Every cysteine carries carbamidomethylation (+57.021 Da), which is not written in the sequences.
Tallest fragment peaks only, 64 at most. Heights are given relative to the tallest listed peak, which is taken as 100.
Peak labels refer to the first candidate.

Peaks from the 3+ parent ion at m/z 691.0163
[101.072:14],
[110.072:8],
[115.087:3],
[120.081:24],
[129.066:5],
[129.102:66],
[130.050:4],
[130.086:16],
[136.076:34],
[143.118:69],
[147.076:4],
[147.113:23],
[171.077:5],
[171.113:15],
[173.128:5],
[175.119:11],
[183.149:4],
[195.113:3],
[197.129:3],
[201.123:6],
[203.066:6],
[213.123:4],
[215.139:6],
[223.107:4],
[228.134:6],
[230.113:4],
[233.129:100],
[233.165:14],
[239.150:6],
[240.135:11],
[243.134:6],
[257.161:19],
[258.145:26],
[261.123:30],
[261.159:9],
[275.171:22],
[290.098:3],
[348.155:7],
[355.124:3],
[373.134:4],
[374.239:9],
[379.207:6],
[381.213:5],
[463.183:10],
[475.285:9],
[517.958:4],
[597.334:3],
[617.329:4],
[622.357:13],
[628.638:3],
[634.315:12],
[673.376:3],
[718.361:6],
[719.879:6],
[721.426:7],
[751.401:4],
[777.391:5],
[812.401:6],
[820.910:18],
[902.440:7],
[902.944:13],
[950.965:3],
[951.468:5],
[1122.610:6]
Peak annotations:
ion	m/z
y1 +K	147.113
y2 +Q	275.171
y3 +V	374.239
y4 +T	475.285
y5 +F	622.357
y6 +V	721.426
y10	1122.610
y13^2 +STQ	719.879
y14^2 +D	777.391
y15^2 +S	820.910
y16^2 +Y	902.440
y17^2 +P	950.965
y17^3	634.315
b2 +AV	171.113
y1-H2O	129.102
y1-NH3	130.086
y2-H2O	257.161
y2-NH3	258.145
y11-NH3^2	617.329
y15-NH3^2	812.401
a2	143.118
int(TV-CO)	173.128
int(VP)	197.129
int(TV)	201.123
int(SD)	203.066
int(VQ)	228.134
int(TQ)	230.113
int(PY-CO)	233.129
int(PY)	261.123
int(SDS)	290.098
int(PYS)	348.155
int(PYSD)	463.183
imm(Q)	101.072
imm(F)	120.081
imm(Y)	136.076
y16^2+i	902.944
y17^2+i	951.468
First choice: AVPYSDSTQGSEKVFTVQK - near certain
Molecular formula: C91H143N23O32
Calculated mass: 2070.0269 Da
Error: +0.1 ppm
Share of listed intensity explained: 81%
Bonds covered: 12 of 18
Observed mass: 2070.027 Da
Specificity: one end was not made by the enzyme

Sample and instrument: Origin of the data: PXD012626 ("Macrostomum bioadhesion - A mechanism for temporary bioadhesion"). The analysed material came from Macrostomum lignano. Recorded for this sample: strain: DV1. Proteins were cut into peptides with trypsin. Fragment spectra were generated by HCD and measured on Q Exactive.